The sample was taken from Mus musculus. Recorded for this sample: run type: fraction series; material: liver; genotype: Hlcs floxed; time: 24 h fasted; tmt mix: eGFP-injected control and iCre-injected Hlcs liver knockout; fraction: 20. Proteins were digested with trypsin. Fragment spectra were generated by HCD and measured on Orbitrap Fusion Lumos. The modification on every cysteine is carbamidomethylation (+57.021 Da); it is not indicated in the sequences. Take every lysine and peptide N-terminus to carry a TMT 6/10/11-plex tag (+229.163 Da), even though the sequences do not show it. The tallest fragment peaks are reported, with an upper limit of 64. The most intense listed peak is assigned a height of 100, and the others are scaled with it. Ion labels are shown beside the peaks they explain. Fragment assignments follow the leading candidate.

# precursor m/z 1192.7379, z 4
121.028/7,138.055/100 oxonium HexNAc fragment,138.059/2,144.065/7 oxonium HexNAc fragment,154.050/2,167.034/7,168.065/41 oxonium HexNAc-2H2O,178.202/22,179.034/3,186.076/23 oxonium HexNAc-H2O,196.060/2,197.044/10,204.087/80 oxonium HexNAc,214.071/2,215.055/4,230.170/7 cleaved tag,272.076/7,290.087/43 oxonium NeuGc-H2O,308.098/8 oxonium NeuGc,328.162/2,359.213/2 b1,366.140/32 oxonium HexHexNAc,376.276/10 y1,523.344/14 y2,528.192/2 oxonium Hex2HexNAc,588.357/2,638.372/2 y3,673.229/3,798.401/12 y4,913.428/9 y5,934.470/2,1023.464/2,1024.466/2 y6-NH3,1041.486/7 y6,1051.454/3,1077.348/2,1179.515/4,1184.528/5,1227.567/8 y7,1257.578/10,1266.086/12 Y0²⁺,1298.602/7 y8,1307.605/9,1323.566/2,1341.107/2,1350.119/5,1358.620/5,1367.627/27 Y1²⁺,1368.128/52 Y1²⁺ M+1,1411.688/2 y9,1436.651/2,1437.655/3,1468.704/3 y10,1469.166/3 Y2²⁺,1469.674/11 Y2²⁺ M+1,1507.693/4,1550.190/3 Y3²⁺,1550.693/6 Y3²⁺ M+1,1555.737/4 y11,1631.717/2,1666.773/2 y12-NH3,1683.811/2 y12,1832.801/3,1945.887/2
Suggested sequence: EGN(HexNAc4Hex5NeuGc2)CSAQSGLAWQDCDFK
Assignment confidence: probable, 90%
Other possibilities: none
Formula: C185[13C]8H301N33[15N]2O99S2
Precursor mass error: -0.4 ppm
Explained intensity: 79%
Bonds covered: 13 of 17
Source protein: Kininogen-1 (Kng1, O08677)
Taxon: Mus musculus
Measured neutral mass: 4766.922 Da
Order not fixed by the main ion series: G2-A6